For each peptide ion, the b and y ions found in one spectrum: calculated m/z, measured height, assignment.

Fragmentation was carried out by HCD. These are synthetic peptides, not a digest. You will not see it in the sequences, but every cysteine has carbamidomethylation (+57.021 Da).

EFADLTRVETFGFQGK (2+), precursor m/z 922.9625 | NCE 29
147.113: 22 <y1>
204.134: 100 <y2>
277.118: 22 <b2>
332.193: 56 <y3>
463.182: 11 <b4>
479.261: 22 <y4>
536.283: 56 <y5>
683.351: 33 <y6>
691.875: 67 <y12(2+)>
749.388: 11 <y13(2+)>
784.399: 33 <y7>
784.907: 22 <y14(2+)>
833.415: 11 <b7>
858.441: 44 <y15(2+)>
913.441: 33 <y8>
932.484: 22 <b8>
1061.526: 44 <b9>
1162.574: 33 <b10>
1269.659: 11 <y11>
1309.642: 44 <b11>
1366.664: 56 <b12>
1513.732: 78 <b13>
1641.791: 56 <b14>
1698.812: 22 <b15>

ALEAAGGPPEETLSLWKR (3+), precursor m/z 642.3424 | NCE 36
175.119: 25 <y1>
185.128: 57 <b2>
303.214: 8 <y2>
314.171: 22 <b3>
385.208: 6 <b4>
489.293: 13 <y3>
516.795: 2 <y8(2+)>
602.377: 7 <y4>
629.843: 30 <y10(2+)>
678.370: 100 <y11(2+)>
689.409: 22 <y5>
706.880: 8 <y12(2+)>
735.391: 13 <y13(2+)>
770.910: 6 <y14(2+)>
802.493: 14 <y6>
806.428: 4 <y15(2+)>
903.541: 21 <y7>
1032.584: 21 <y8>
1161.626: 14 <y9>
1258.679: 61 <y10>
1355.732: 9 <y11>
1412.753: 2 <y12>
1469.775: 2 <y13>

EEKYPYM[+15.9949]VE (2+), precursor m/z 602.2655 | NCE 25
148.060: 52 <y1>
247.129: 100 <y2>
259.092: 11 <b2>
394.164: 18 <y3>
479.205: 37 <b7(2+)>
528.739: 14 <b8(2+)>
550.251: 20 <b4>
557.228: 10 <y4>
654.280: 43 <y5>
810.367: 11 <b6>
817.344: 16 <y6>
945.439: 31 <y7>
957.402: 42 <b7>
1056.471: 7 <b8>

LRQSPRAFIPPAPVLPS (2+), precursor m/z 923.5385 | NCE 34
203.103: 100 <y2>
270.192: 15 <b2>
316.187: 21 <y3>
398.251: 4 <b3>
478.775: 4 <b8(2+)>
485.283: 7 <b4>
512.308: 12 <y5>
535.317: 8 <b9(2+)>
583.843: 16 <b10(2+)>
632.370: 13 <b11(2+)>
632.874: 6 <y12(2+)>
667.888: 34 <b12(2+)>
680.398: 2 <y7>
716.415: 30 <b13(2+)>
724.917: 1 <y14(2+)>
738.437: 4 <b6>
765.949: 100 <b14(2+)>
777.451: 42 <y8>
809.474: 2 <b7>
822.491: 95 <b15(2+)>
866.996: 3 <y16(2+)>
871.017: 8 <b16(2+)>
956.542: 4 <b8>
1069.626: 13 <b9>
1264.741: 2 <y12>
1334.769: 8 <b12>
1361.794: 5 <y13>
1448.826: 4 <y14>
1530.890: 3 <b14>
1576.885: 6 <y15>
1643.974: 6 <b15>